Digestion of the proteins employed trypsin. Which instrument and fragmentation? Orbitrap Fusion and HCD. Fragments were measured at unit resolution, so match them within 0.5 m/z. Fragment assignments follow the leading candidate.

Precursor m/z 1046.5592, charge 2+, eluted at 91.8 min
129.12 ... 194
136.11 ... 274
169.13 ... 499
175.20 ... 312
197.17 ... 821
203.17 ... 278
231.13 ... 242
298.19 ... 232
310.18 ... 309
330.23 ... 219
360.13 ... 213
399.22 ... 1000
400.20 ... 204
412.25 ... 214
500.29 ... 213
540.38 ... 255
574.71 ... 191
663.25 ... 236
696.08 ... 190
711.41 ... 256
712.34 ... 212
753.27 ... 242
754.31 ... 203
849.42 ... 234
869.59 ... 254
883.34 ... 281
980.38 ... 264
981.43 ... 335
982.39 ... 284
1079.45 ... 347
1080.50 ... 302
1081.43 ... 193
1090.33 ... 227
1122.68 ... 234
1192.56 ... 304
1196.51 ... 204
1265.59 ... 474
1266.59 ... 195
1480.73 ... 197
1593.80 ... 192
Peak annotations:
ion	m/z
y2 +LA	203.17
y4 +PV	399.22
y5 +T	500.29
b7	663.25
b9 +GE	849.42
b10 +M	980.38
b11 +V	1079.45
b11(2+)	540.38
b12 +L	1192.56
y4 isotope	400.20
b11 isotope	1080.50
Peptide candidates:
  ALHQAAAGEMVLSEALTPVLA [fairly confident]
Modified residues: none | Elemental formula: C92H154N24O29S | Calculated monoisotopic mass: 2091.1034 Da | Precursor error: +0.2 ppm | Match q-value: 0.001 | Peptide ends: one end was not made by the enzyme